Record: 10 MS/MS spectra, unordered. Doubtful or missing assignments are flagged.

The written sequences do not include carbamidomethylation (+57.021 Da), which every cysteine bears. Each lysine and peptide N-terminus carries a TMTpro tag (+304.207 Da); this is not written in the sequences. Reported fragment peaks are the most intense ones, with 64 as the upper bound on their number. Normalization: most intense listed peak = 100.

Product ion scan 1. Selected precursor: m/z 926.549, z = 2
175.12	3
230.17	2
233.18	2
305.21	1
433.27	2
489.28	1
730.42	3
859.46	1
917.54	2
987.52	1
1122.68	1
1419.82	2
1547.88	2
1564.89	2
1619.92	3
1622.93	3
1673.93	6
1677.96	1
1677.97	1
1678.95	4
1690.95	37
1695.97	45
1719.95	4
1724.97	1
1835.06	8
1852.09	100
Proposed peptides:
  QKQEQLSNLR, probability 0.90
Modified residues: only the fixed ones; Chemical formula: C67[13C]14H140N20[15N]4O24; Calculated mass: 1851.0823 Da; Explained intensity: 51%; Taxon: Python bivittatus
Peak annotations:
175.12	3	y1+
230.17	2	unassigned
233.18	2	unassigned
305.21	1	tag ion
433.27	2	b1+
489.28	1	y4+
730.42	3	y6+
859.46	1	y7+
917.54	2	precursor-H2O++
987.52	1	y8+
1122.68	1	b4+
1419.82	2	y9+
1547.88	2	b8-NH3+
1564.89	2	b8+
1619.92	3	unassigned
1622.93	3	unassigned
1673.93	6	unassigned
1677.96	1	unassigned
1677.97	1	b9+
1678.95	4	unassigned
1690.95	37	unassigned
1695.97	45	unassigned
1719.95	4	unassigned
1724.97	1	unassigned
1835.06	8	unassigned
1852.09	100	precursor+

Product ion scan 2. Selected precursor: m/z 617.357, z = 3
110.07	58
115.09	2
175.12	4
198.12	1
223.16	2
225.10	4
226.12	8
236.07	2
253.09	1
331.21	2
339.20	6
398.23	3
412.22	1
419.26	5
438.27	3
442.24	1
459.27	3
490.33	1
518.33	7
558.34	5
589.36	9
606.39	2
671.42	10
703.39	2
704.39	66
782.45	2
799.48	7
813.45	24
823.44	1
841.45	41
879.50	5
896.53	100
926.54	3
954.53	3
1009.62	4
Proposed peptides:
  NVADHIPQLVQGVR, probability 0.99
Modified residues: only the fixed ones; Chemical formula: C75[13C]7H137N23[15N]2O23; Calculated mass: 1849.0495 Da; Explained intensity: 97%; Taxon: Python bivittatus
Peak annotations:
110.07	58	immonium H
115.09	2	unassigned
175.12	4	y1+
198.12	1	int. PQ-CO
223.16	2	unassigned
225.10	4	int. DH-CO
226.12	8	int. PQ
236.07	2	unassigned
253.09	1	int. DH
331.21	2	y3+
339.20	6	int. IPQ
398.23	3	unassigned
412.22	1	b5-H2O++
419.26	5	b1+
438.27	3	int. PQLV
442.24	1	y4-NH3+
459.27	3	y4+
490.33	1	a2+
518.33	7	b2+
558.34	5	y5+
589.36	9	b3+
606.39	2	unassigned
671.42	10	y6+
703.39	2	unassigned
704.39	66	b4+
782.45	2	y7-NH3+
799.48	7	y7+
813.45	24	a5+
823.44	1	b5-H2O+
841.45	41	b5+
879.50	5	y8-NH3+
896.53	100	y8+
926.54	3	a6+
954.53	3	b6+
1009.62	4	y9+

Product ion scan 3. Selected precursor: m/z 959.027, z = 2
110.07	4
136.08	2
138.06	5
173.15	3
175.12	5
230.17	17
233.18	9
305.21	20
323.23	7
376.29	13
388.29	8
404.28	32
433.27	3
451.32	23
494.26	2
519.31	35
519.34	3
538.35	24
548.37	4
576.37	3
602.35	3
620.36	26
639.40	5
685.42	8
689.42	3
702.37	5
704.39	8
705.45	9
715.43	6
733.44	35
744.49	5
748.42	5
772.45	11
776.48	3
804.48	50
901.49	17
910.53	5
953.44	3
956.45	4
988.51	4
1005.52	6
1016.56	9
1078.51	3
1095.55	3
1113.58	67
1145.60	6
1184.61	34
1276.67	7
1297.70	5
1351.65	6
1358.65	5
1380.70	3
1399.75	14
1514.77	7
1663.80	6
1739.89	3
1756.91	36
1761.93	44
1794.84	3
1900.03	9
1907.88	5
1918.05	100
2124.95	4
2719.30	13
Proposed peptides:
  VDTIAPDESFSK, probability 0.99
Modified residues: only the fixed ones; Chemical formula: C73[13C]14H139N15[15N]4O28; Calculated mass: 1916.0388 Da; Explained intensity: 52%; Taxon: Python bivittatus
Peak annotations:
110.07	4	unassigned
136.08	2	unassigned
138.06	5	unassigned
173.15	3	unassigned
175.12	5	unassigned
230.17	17	unassigned
233.18	9	unassigned
305.21	20	tag ion
323.23	7	unassigned
376.29	13	a1+
388.29	8	unassigned
404.28	32	b1+
433.27	3	unassigned
451.32	23	y1+
494.26	2	unassigned
519.31	35	b2+
519.34	3	unassigned
538.35	24	y2+
548.37	4	unassigned
576.37	3	unassigned
602.35	3	b3-H2O+
620.36	26	b3+
639.40	5	unassigned
685.42	8	y3+
689.42	3	unassigned
702.37	5	unassigned
704.39	8	unassigned
705.45	9	a4+
715.43	6	b4-H2O+
733.44	35	b4+
744.49	5	unassigned
748.42	5	unassigned
772.45	11	y4+
776.48	3	a5+
804.48	50	b5+
901.49	17	y5+
910.53	5	unassigned
953.44	3	unassigned
956.45	4	unassigned
988.51	4	unassigned
1005.52	6	unassigned
1016.56	9	b7+
1078.51	3	unassigned
1095.55	3	unassigned
1113.58	67	y7+
1145.60	6	b8+
1184.61	34	y8+
1276.67	7	unassigned
1297.70	5	y9+
1351.65	6	unassigned
1358.65	5	unassigned
1380.70	3	unassigned
1399.75	14	unassigned
1514.77	7	unassigned
1663.80	6	unassigned
1739.89	3	unassigned
1756.91	36	unassigned
1761.93	44	unassigned
1794.84	3	unassigned
1900.03	9	unassigned
1907.88	5	unassigned
1918.05	100	unassigned
2124.95	4	unassigned
2719.30	13	unassigned

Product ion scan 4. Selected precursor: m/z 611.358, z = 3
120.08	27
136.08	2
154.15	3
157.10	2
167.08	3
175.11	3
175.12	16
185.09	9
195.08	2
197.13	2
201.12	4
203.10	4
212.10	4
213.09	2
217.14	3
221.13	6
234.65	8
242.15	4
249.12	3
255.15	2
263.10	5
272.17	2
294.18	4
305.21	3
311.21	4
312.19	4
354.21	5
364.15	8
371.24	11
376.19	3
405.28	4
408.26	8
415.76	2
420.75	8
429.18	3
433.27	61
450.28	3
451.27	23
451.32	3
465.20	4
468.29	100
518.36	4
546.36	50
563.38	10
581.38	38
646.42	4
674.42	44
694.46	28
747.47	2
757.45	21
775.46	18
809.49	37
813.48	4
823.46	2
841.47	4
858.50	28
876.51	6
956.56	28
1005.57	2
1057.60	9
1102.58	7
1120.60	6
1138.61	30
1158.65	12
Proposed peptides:
  QLQTTFDILPPVR, probability 0.99
Modified residues: only the fixed ones; Chemical formula: C78[13C]7H139N19[15N]2O23; Calculated mass: 1831.0528 Da; Explained intensity: 88%; Taxon: Python bivittatus
Peak annotations:
120.08	27	immonium F
136.08	2	unassigned
154.15	3	unassigned
157.10	2	unassigned
167.08	3	unassigned
175.11	3	int. TT-CO
175.12	16	y1+
185.09	9	int. TT-H2O
195.08	2	unassigned
197.13	2	int. PV
201.12	4	unassigned
203.10	4	int. TT
212.10	4	unassigned
213.09	2	unassigned
217.14	3	unassigned
221.13	6	int. TF-CO
234.65	8	y4++
242.15	4	int. LQ
249.12	3	int. TF
255.15	2	unassigned
263.10	5	int. FD
272.17	2	unassigned
294.18	4	int. PPV
305.21	3	tag ion
311.21	4	unassigned
312.19	4	unassigned
354.21	5	y3-NH3+
364.15	8	int. TFD
371.24	11	y3+
376.19	3	int. FDI
405.28	4	a1+
408.26	8	unassigned
415.76	2	unassigned
420.75	8	unassigned
429.18	3	unassigned
433.27	61	b1+
450.28	3	y4-H2O+
451.27	23	y4-NH3+
451.32	3	unassigned
465.20	4	int. TTFD
468.29	100	y4+
518.36	4	a2+
546.36	50	b2+
563.38	10	unassigned
581.38	38	y5+
646.42	4	a3+
674.42	44	b3+
694.46	28	y6+
747.47	2	a4+
757.45	21	b4-H2O+
775.46	18	b4+
809.49	37	y7+
813.48	4	unassigned
823.46	2	unassigned
841.47	4	unassigned
858.50	28	b5-H2O+
876.51	6	b5+
956.56	28	y8+
1005.57	2	b6-H2O+
1057.60	9	y9+
1102.58	7	unassigned
1120.60	6	b7-H2O+
1138.61	30	b7+
1158.65	12	y10+

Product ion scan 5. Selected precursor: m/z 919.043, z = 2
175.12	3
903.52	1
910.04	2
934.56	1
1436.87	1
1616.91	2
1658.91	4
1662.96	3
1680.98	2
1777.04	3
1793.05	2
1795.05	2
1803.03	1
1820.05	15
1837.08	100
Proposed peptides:
  ARLEETKPER, probability 0.90
Modified residues: only the fixed ones; Chemical formula: C67[13C]14H139N19[15N]4O24; Calculated mass: 1836.0714 Da; Explained intensity: 79%; Taxon: Python bivittatus
Peak annotations:
175.12	3	y1+
903.52	1	b5+
910.04	2	precursor-H2O++
934.56	1	y5+
1436.87	1	b7+
1616.91	2	unassigned
1658.91	4	unassigned
1662.96	3	b9+
1680.98	2	unassigned
1777.04	3	unassigned
1793.05	2	unassigned
1795.05	2	unassigned
1803.03	1	unassigned
1820.05	15	unassigned
1837.08	100	precursor+

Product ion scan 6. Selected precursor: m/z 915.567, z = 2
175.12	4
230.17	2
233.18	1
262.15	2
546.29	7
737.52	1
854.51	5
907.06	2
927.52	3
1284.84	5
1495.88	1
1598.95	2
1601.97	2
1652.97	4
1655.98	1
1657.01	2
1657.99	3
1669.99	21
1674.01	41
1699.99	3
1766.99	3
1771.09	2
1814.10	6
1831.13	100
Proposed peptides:
  KKDELER, probability 0.90
Modified residues: only the fixed ones; Chemical formula: C62[13C]21H143N15[15N]6O23; Calculated mass: 1829.1192 Da; Explained intensity: 8%; Taxon: Python bivittatus
Peak annotations:
175.12	4	y1+
230.17	2	unassigned
233.18	1	unassigned
262.15	2	unassigned
546.29	7	y4+
737.52	1	b1+
854.51	5	unassigned
907.06	2	precursor-NH3++
927.52	3	unassigned
1284.84	5	b3+
1495.88	1	unassigned
1598.95	2	unassigned
1601.97	2	unassigned
1652.97	4	unassigned
1655.98	1	unassigned
1657.01	2	unassigned
1657.99	3	unassigned
1669.99	21	unassigned
1674.01	41	unassigned
1699.99	3	unassigned
1766.99	3	unassigned
1771.09	2	unassigned
1814.10	6	unassigned
1831.13	100	unassigned

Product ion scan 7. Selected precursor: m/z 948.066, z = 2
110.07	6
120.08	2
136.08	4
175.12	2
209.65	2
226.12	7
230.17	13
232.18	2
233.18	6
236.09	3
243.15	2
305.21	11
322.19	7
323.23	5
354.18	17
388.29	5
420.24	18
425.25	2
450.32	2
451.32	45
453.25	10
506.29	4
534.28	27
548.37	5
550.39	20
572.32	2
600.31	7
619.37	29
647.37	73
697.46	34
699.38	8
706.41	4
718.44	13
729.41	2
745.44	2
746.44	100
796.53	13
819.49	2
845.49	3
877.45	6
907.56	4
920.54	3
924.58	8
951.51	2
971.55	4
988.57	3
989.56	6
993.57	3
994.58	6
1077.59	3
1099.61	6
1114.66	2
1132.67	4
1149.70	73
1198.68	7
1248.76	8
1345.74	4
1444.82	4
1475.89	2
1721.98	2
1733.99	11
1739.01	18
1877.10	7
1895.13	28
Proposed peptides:
  DNIVPQQVFVK, probability 0.99
Modified residues: only the fixed ones; Chemical formula: C75[13C]14H145N17[15N]4O23; Calculated mass: 1894.1173 Da; Explained intensity: 80%; Taxon: Python bivittatus
Peak annotations:
110.07	6	unassigned
120.08	2	immonium F
136.08	4	unassigned
175.12	2	unassigned
209.65	2	unassigned
226.12	7	int. PQ
230.17	13	unassigned
232.18	2	unassigned
233.18	6	unassigned
236.09	3	unassigned
243.15	2	unassigned
305.21	11	tag ion
322.19	7	unassigned
323.23	5	unassigned
354.18	17	int. PQQ
388.29	5	unassigned
420.24	18	b1+
425.25	2	unassigned
450.32	2	unassigned
451.32	45	y1+
453.25	10	int. VPQQ
506.29	4	a2+
534.28	27	b2+
548.37	5	unassigned
550.39	20	y2+
572.32	2	unassigned
600.31	7	int. PQQVF
619.37	29	a3+
647.37	73	b3+
697.46	34	y3+
699.38	8	int. PQQVFV
706.41	4	unassigned
718.44	13	a4+
729.41	2	b4-NH3+
745.44	2	unassigned
746.44	100	b4+
796.53	13	y4+
819.49	2	unassigned
845.49	3	unassigned
877.45	6	unassigned
907.56	4	y5-NH3+
920.54	3	unassigned
924.58	8	y5+
951.51	2	unassigned
971.55	4	b6+
988.57	3	unassigned
989.56	6	unassigned
993.57	3	unassigned
994.58	6	unassigned
1077.59	3	unassigned
1099.61	6	b7+
1114.66	2	unassigned
1132.67	4	y7-NH3+
1149.70	73	y7+
1198.68	7	b8+
1248.76	8	y8+
1345.74	4	b9+
1444.82	4	b10+
1475.89	2	y10+
1721.98	2	unassigned
1733.99	11	unassigned
1739.01	18	unassigned
1877.10	7	unassigned
1895.13	28	precursor+

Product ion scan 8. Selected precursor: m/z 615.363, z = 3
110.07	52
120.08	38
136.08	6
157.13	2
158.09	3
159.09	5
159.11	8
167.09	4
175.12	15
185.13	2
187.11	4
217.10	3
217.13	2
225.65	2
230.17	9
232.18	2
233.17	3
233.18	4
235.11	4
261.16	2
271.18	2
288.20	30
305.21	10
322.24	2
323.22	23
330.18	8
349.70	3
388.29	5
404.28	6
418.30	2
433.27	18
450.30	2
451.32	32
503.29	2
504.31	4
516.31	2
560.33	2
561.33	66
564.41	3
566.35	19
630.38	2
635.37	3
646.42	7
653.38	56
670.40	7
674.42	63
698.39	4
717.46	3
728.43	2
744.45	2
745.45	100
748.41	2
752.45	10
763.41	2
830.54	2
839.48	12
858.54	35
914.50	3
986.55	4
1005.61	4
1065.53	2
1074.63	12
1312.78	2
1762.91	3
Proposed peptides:
  QQLALFSVSDK, probability 0.99
Modified residues: only the fixed ones; Chemical formula: C71[13C]14H140N16[15N]4O24; Calculated mass: 1843.0700 Da; Explained intensity: 70%; Taxon: Python bivittatus
Peak annotations:
110.07	52	unassigned
120.08	38	immonium F
136.08	6	unassigned
157.13	2	int. LA-CO
158.09	3	unassigned
159.09	5	unassigned
159.11	8	int. SV-CO
167.09	4	unassigned
175.12	15	unassigned
185.13	2	int. LA
187.11	4	int. SV
217.10	3	int. FS-H2O
217.13	2	unassigned
225.65	2	unassigned
230.17	9	unassigned
232.18	2	unassigned
233.17	3	int. LF-CO
233.18	4	unassigned
235.11	4	int. FS
261.16	2	int. LF
271.18	2	unassigned
288.20	30	unassigned
305.21	10	tag ion
322.24	2	unassigned
323.22	23	unassigned
330.18	8	unassigned
349.70	3	unassigned
388.29	5	unassigned
404.28	6	unassigned
418.30	2	unassigned
433.27	18	b1+
450.30	2	unassigned
451.32	32	y1+
503.29	2	unassigned
504.31	4	unassigned
516.31	2	unassigned
560.33	2	unassigned
561.33	66	b2+
564.41	3	unassigned
566.35	19	y2+
630.38	2	unassigned
635.37	3	y3-H2O+
646.42	7	a3+
653.38	56	y3+
670.40	7	unassigned
674.42	63	b3+
698.39	4	unassigned
717.46	3	a4+
728.43	2	b4-NH3+
744.45	2	unassigned
745.45	100	b4+
748.41	2	unassigned
752.45	10	y4+
763.41	2	unassigned
830.54	2	a5+
839.48	12	y5+
858.54	35	b5+
914.50	3	unassigned
986.55	4	y6+
1005.61	4	b6+
1065.53	2	unassigned
1074.63	12	b7-H2O+
1312.78	2	unassigned
1762.91	3	unassigned

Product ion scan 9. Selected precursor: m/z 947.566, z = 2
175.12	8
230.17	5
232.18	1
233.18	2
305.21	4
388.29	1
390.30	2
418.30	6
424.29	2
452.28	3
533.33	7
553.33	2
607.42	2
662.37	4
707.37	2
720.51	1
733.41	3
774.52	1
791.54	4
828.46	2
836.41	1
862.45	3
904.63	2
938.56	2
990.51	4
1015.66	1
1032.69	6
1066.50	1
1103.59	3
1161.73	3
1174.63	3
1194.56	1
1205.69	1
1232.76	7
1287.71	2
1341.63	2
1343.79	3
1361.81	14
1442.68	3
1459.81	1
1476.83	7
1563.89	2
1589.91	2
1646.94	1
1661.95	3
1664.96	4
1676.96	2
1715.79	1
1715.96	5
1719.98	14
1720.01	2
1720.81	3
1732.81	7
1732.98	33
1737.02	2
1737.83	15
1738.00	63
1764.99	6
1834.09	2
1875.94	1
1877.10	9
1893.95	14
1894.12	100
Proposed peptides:
  LDVGELGDALRK, probability 0.70
  none of these, probability 0.30
Peak annotations:
175.12	8	unassigned
230.17	5	unassigned
232.18	1	unassigned
233.18	2	unassigned
305.21	4	tag ion
388.29	1	unassigned
390.30	2	a1+
418.30	6	b1+
424.29	2	unassigned
452.28	3	unassigned
533.33	7	b2+
553.33	2	unassigned
607.42	2	y2+
662.37	4	unassigned
707.37	2	unassigned
720.51	1	y3+
733.41	3	unassigned
774.52	1	y4-NH3+
791.54	4	y4+
828.46	2	unassigned
836.41	1	unassigned
862.45	3	unassigned
904.63	2	unassigned
938.56	2	precursor-H2O++
990.51	4	unassigned
1015.66	1	unassigned
1032.69	6	unassigned
1066.50	1	unassigned
1103.59	3	b8+
1161.73	3	unassigned
1174.63	3	b9+
1194.56	1	unassigned
1205.69	1	unassigned
1232.76	7	unassigned
1287.71	2	b10+
1341.63	2	unassigned
1343.79	3	y10-H2O+
1361.81	14	y10+
1442.68	3	unassigned
1459.81	1	y11-NH3+
1476.83	7	y11+
1563.89	2	unassigned
1589.91	2	unassigned
1646.94	1	unassigned
1661.95	3	unassigned
1664.96	4	unassigned
1676.96	2	unassigned
1715.79	1	unassigned
1715.96	5	unassigned
1719.98	14	unassigned
1720.01	2	unassigned
1720.81	3	unassigned
1732.81	7	unassigned
1732.98	33	unassigned
1737.02	2	unassigned
1737.83	15	unassigned
1738.00	63	unassigned
1764.99	6	unassigned
1834.09	2	unassigned
1875.94	1	unassigned
1877.10	9	unassigned
1893.95	14	unassigned
1894.12	100	precursor+

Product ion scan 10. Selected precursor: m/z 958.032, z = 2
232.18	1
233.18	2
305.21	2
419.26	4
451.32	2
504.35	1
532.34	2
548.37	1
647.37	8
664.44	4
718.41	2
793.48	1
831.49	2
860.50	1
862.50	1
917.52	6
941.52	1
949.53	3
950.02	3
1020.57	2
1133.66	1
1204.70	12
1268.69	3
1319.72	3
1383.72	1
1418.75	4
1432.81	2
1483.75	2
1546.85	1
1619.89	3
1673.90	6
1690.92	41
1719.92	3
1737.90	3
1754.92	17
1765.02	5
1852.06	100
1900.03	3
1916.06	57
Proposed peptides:
  NIDALSGM[+15.9949]EGRK, probability 0.90
Modified residues: oxidation on M8; Chemical formula: C68[13C]14H141N19[15N]4O26S; Calculated mass: 1914.0490 Da; Explained intensity: 19%; Taxon: Python bivittatus
Peak annotations:
232.18	1	unassigned
233.18	2	unassigned
305.21	2	tag ion
419.26	4	b1+
451.32	2	y1+
504.35	1	a2+
532.34	2	b2+
548.37	1	unassigned
647.37	8	b3+
664.44	4	y3+
718.41	2	b4+
793.48	1	y4+
831.49	2	b5+
860.50	1	unassigned
862.50	1	unassigned
917.52	6	unassigned
941.52	1	unassigned
949.53	3	precursor-NH3++
950.02	3	precursor-NH3++ isotope
1020.57	2	y7-CH4SO+
1133.66	1	y8-CH4SO+
1204.70	12	y9-CH4SO+
1268.69	3	y9+
1319.72	3	y10-CH4SO+
1383.72	1	y10+
1418.75	4	unassigned
1432.81	2	y11-CH4SO+
1483.75	2	unassigned
1546.85	1	unassigned
1619.89	3	unassigned
1673.90	6	unassigned
1690.92	41	unassigned
1719.92	3	unassigned
1737.90	3	unassigned
1754.92	17	unassigned
1765.02	5	unassigned
1852.06	100	unassigned
1900.03	3	unassigned
1916.06	57	unassigned

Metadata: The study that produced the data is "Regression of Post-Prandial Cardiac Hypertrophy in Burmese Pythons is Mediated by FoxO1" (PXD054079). The sample was prepared from Python bivittatus. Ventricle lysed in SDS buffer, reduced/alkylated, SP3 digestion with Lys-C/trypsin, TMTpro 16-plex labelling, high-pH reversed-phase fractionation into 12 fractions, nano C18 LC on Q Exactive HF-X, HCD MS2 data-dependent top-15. Proteins were proteolysed with trypsin. Mass spectrometer: Q Exactive HF-X. Note that fragments of known charge are reported as if singly charged.